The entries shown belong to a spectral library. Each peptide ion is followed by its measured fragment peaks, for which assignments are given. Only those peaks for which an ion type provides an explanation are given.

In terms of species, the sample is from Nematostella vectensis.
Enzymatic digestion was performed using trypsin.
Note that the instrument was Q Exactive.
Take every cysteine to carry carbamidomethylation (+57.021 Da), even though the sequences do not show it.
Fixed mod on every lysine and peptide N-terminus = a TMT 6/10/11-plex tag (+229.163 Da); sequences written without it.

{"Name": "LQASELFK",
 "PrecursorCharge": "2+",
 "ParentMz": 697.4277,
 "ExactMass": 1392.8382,
 "moz": [102.055, 120.081, 230.170, 315.258, 343.254, 376.275, 471.314, 523.346, 542.351, 629.388, 636.431, 758.421, 852.502, 871.508, 923.540, 1018.574, 1051.601],
 "ab": [4, 11, 100, 7, 9, 40, 8, 5, 3, 3, 4, 6, 4, 6, 3, 7, 4],
 "assignment": ["Imm-E", "Imm-F", "cleaved tag", "a1", "b1", "y1", "b2", "y2", "b3", "b4", "y3", "b5", "y5", "b6", "y6", "b7", "y7"]}
Confidence: 99%

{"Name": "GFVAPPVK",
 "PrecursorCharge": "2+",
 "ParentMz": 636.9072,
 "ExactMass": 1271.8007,
 "moz": [120.080, 141.102, 169.095, 195.110, 230.169, 259.195, 287.190, 294.180, 335.227, 376.274, 406.263, 434.258, 475.342, 505.331, 533.326, 572.394, 576.368, 604.362, 627.900, 651.434, 669.446, 701.414, 740.482, 839.551, 869.539, 897.534, 986.621],
 "ab": [3, 2, 2, 2, 43, 4, 14, 3, 5, 31, 17, 38, 4, 15, 49, 24, 10, 59, 1, 2, 100, 4, 22, 5, 2, 3, 2],
 "assignment": ["Imm-F", "AP-CO internal", "AP internal", "PP internal", "cleaved tag", "a1", "b1", "PPV internal", "y4++", "y1", "a2", "b2", "y2", "a3", "b3", "y3", "a4", "b4", "p-H2O++", "y4-H2O", "y4", "b5", "y5", "y6", "a7", "b7", "y7"]}
Confidence: 99%

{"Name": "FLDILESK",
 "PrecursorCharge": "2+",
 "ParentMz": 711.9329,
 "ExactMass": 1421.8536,
 "moz": [120.081, 230.170, 349.243, 376.275, 377.238, 462.327, 463.307, 490.322, 574.337, 592.349, 605.348, 690.440, 702.927, 705.432, 718.431, 818.516, 831.516, 932.562, 933.543, 960.558, 1046.626, 1047.590],
 "ab": [12, 100, 15, 23, 32, 4, 30, 12, 3, 19, 77, 2, 6, 22, 22, 29, 16, 3, 17, 16, 16, 4],
 "assignment": ["Imm-F", "cleaved tag", "a1", "y1", "b1", "a2", "y2", "b2", "y3-H2O", "y3", "b3", "a4", "p-H2O++", "y4", "b4", "y5", "b5", "a6", "y6", "b6", "y7", "b7"]}
Confidence: 99%

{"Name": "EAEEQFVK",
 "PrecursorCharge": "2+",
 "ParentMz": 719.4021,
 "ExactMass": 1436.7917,
 "moz": [120.081, 230.170, 331.217, 359.212, 376.275, 402.254, 430.249, 475.343, 531.297, 559.292, 622.410, 660.337, 688.332, 733.441, 750.467, 788.395, 816.391, 879.515, 935.463, 963.461, 1008.559, 1062.529, 1079.592],
 "ab": [5, 100, 13, 23, 61, 5, 9, 16, 3, 16, 14, 5, 19, 3, 7, 5, 23, 9, 8, 19, 6, 11, 12],
 "assignment": ["Imm-F", "cleaved tag", "a1", "b1", "y1", "a2", "b2", "y2", "a3", "b3", "y3", "a4", "b4", "y4-NH3", "y4", "a5", "b5", "y5", "a6", "b6", "y6", "b7", "y7"]}
Confidence: 99%